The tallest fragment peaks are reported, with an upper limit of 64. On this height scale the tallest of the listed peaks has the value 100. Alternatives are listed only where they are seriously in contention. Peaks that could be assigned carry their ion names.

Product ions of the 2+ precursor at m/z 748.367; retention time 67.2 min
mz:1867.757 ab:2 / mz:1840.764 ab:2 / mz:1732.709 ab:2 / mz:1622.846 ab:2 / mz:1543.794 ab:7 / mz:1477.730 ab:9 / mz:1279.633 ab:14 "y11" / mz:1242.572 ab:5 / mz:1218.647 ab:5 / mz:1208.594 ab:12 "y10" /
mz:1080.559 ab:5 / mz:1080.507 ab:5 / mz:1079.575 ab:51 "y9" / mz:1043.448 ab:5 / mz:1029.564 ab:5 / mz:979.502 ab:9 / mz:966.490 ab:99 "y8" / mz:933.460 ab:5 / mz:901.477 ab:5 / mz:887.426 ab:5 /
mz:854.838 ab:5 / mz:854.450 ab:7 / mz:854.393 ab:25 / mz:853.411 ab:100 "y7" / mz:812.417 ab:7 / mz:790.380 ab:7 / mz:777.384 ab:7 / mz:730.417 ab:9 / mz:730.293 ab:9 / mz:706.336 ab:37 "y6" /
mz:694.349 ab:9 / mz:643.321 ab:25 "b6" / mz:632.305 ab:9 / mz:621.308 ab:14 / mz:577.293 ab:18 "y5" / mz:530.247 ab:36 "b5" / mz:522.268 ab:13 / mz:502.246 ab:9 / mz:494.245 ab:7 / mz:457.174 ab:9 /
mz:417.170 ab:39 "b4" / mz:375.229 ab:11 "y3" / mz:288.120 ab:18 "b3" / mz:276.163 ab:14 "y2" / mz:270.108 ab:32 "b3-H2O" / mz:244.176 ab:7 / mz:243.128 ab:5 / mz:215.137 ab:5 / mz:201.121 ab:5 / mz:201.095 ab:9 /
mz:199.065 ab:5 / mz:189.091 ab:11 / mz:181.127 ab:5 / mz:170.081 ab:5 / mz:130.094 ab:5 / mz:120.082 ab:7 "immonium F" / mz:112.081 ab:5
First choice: DTAEIIFESDVTR
Probability: 99%
Bonds covered: 9 of 12
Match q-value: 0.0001
Precursor neutral mass: 1494.719 Da
Stretches of unproven order: D1-T2, S9-D10, T12-R13

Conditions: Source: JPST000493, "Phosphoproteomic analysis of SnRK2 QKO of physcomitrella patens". Phosphopeptide analysis by LC-MS/MS on a TripleTOF 5600; identification with Mascot and label-free quantification with Skyline. Protein cleavage by trypsin. Which instrument? TripleTOF 5600.